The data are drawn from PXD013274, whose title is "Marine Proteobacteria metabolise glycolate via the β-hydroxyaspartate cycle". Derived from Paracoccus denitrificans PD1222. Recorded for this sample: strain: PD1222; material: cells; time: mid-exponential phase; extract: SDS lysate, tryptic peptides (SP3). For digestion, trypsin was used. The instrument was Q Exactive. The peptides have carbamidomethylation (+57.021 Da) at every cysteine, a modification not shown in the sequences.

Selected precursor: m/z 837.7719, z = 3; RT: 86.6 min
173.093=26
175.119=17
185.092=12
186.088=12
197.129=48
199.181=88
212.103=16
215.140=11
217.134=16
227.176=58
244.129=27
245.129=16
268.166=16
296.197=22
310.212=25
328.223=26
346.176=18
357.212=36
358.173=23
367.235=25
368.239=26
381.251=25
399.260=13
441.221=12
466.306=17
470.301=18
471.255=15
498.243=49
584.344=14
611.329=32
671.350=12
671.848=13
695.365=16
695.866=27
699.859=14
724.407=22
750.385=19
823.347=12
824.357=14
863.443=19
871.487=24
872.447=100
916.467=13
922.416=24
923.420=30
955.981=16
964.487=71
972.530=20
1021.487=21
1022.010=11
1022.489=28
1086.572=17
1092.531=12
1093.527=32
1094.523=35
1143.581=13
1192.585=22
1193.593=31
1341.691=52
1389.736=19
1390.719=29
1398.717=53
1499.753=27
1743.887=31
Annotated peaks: y1 +R = 175.119, y3 +HE = 441.221, y4 +G = 498.243, y5 +L = 611.329, y6 +L = 724.407, y7 +F = 871.487, y8 +T = 972.530, y9 +N = 1086.572, y12 +PGT = 1341.691, y12²⁺ = 671.350, y13 +G = 1398.717, y13²⁺ = 699.859, y14 +T = 1499.753, y14²⁺ = 750.385, y16 +PF = 1743.887, y16²⁺ = 872.447, y18²⁺ +PS = 964.487, b2 +II = 227.176, b3 +T = 328.223, b4 +A = 399.260, b5 +A = 470.301, b6 +N = 584.344, y16-H2O²⁺ = 863.443, y18-NH3²⁺ = 955.981, b3-H2O = 310.212, b4-H2O = 381.251, a2 = 199.181, TA internal = 173.093, PS internal = 185.092, AN internal = 186.088, IT-H2O internal = 197.129, NP internal = 212.103, IT internal = 215.140, PF-CO internal = 217.134, TAA internal = 244.129, PF internal = 245.129, PFT internal = 346.176, ITAA internal = 357.212, TAAN internal = 358.173, y12²⁺ 13C = 671.848
Putative peptide: IITAANPSPFTGPGTNTFLLGHER, confident
Modifications: none
Molecular formula: C113H175N31O34
Mass error: +0.8 ppm
Share of listed intensity explained: 69%
Bond coverage: 17 of 23
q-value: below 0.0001
Protein's organism: Paracoccus denitrificans
Residues whose order the peaks leave open: P7-S8, P9-F10, P13-T15, H22-E23